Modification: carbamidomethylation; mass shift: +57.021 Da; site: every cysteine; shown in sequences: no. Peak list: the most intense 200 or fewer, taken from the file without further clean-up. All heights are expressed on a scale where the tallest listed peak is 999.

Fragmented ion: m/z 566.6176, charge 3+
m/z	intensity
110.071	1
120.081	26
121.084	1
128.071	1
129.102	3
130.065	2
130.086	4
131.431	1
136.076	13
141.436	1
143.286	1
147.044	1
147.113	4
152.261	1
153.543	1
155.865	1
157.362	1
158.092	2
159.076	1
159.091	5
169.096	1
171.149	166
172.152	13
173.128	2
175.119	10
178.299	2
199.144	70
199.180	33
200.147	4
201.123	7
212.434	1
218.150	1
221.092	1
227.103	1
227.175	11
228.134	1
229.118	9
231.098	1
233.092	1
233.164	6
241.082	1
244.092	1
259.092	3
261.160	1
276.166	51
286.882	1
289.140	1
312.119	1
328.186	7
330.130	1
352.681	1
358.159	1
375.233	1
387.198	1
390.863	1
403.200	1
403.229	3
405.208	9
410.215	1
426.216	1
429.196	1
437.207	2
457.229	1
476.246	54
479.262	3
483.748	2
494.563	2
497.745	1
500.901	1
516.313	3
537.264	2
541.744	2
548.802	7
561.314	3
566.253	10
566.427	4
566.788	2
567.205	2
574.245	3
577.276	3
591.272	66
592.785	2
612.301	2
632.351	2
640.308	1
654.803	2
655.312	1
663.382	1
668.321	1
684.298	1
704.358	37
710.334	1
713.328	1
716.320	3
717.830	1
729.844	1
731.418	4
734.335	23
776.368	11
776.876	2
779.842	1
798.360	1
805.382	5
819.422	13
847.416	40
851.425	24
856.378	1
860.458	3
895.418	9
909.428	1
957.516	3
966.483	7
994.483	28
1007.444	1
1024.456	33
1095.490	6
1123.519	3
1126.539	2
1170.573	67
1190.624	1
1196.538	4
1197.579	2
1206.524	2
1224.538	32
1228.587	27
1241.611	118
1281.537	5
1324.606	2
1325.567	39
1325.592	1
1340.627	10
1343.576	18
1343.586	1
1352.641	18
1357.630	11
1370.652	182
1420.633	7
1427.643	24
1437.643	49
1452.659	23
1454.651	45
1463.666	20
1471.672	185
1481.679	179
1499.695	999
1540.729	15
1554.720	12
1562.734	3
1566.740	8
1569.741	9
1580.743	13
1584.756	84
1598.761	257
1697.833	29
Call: not identified
Neutral mass: 1696.831 Da

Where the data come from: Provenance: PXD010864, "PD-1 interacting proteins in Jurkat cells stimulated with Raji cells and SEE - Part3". Source species: Homo sapiens. Recorded for this sample: strain: Jurkat T cells with Raji B cells; material: cell lysate; extract: Strep-Tactin affinity purification of PD-1 complexes. Protease: trypsin. Instrument used: Orbitrap Fusion Lumos. These are deconvoluted peaks, so an ion of higher charge, the precursor included, can appear at its 1+ m/z.